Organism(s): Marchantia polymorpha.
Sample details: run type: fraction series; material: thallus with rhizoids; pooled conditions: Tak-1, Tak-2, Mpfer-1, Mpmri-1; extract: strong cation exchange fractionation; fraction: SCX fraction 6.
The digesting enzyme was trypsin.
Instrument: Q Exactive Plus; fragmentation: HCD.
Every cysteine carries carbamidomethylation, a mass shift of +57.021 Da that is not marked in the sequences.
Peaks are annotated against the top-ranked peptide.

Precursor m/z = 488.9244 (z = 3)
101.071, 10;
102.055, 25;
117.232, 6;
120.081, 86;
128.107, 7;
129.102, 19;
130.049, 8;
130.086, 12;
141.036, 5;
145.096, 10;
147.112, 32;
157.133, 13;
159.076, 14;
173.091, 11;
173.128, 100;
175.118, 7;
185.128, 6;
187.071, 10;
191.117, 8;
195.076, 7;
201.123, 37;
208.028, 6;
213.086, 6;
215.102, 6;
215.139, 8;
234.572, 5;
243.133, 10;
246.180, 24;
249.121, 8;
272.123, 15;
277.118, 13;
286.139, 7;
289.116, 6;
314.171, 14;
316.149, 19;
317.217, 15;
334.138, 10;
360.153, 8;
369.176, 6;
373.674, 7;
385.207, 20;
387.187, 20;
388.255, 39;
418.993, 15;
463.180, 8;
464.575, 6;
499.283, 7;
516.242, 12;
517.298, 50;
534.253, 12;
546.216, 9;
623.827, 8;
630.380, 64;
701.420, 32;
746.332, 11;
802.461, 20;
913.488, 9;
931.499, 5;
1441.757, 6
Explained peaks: y(1) (147.112), y(2) (246.180), y(3) (317.217), y(4) (388.255), y(5) (517.298), y(6) (630.380), y(7) (701.420), y(8) (802.461), y(9) (931.499), b(2) (201.123), b(3) (316.149), b(4) (387.187), b(5) (534.253), y(1)-H2O (129.102), y(1)-NH3 (130.086), y(5)-H2O (499.283), y(9)-H2O (913.488), b(4)-H2O (369.176), b(5)-H2O (516.242), b(7)-H2O (746.332), a(2) (173.128), int(TA-CO) (145.096), int(AL-CO) (157.133), int(DA-CO) (159.076), int(TA) (173.091), int(AL) (185.128), int(DA) (187.071), int(VD) (215.102), int(LE-CO) (215.139), int(LE) (243.133), int(FE-CO) (249.121), int(EAA) (272.123), int(FE) (277.118), int(VDA) (286.139), int(ALE) (314.171), int(DAF) (334.138), int(ALEA) (385.207), int(DAFE) (463.180), immonium E (102.055), immonium F (120.081)
Assignment: TVDAFETALEAAVK
Confidence: firm
PTMs: none; Chemical formula: C65H105N15O23; Theoretical neutral mass: 1463.7508 Da; Intensity explained: 86%; Bond coverage: 12 of 13; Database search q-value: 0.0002; Measured neutral mass: 1463.751 Da; Residues the ladder does not order: T1-V2